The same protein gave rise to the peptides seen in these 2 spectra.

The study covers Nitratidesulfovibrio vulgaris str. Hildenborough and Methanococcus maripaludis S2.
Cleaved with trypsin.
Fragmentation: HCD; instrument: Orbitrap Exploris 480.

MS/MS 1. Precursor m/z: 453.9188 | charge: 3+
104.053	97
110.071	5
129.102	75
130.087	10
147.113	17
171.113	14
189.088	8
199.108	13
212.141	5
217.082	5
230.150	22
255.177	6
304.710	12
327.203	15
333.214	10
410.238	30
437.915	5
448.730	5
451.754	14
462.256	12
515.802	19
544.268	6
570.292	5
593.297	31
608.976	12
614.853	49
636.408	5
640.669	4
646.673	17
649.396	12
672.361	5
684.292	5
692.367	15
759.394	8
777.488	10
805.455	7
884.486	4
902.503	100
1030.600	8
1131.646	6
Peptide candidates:
1. MPTKPLVMESVK: firm
Fragment annotation:
* 147.113 = y(1)
* 333.214 = y(3)
* 462.256 = y(4)
* 593.297 = y(5)
* 692.367 = y(6)
* 805.455 = y(7)
* 902.503 = y(8)
* 451.754 = y(8)(2+)
* 1030.600 = y(9)
* 515.802 = y(9)(2+)
* 1131.646 = y(10)
* 614.853 = y(11)(2+)
* 410.238 = y(11)(3+)
* 129.102 = y(1)-H2O
* 130.087 = y(1)-NH3
* 884.486 = y(8)-H2O
* 171.113 = internal PT-CO
* 189.088 = internal ES-CO
* 199.108 = internal PT
* 212.141 = internal TK-H2O
* 217.082 = internal ES
* 230.150 = internal TK
* 327.203 = internal PTK
* 570.292 = internal PLVME
* 636.408 = internal PTKPLV
* 104.053 = immonium M

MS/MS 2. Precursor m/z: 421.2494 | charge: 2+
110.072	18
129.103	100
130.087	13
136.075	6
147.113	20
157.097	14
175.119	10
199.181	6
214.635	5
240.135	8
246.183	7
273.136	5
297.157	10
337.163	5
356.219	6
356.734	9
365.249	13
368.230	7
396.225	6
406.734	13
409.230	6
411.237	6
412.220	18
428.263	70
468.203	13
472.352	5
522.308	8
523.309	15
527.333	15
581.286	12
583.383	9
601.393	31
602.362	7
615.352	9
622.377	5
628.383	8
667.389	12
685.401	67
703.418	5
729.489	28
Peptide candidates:
1. GVGTVPVGR: firm
Fragment annotation:
* 175.119 = y(1)
* 428.263 = y(4)
* 214.635 = y(4)(2+)
* 527.333 = y(5)
* 628.383 = y(6)
* 685.401 = y(7)
* 157.097 = b(2)
* 411.237 = y(4)-NH3
* 297.157 = b(4)-H2O
* 396.225 = b(5)-H2O
* 129.103 = a(2)

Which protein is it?
Elongation factor 1-alpha (tuf, Q6LXI1, Methanococcus maripaludis).

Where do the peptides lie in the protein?
GVGTVPVGR (241-249), MPTKPLVMESVK (387-398).

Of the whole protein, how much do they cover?
The covered part amounts to 21 of 428 residues (5%).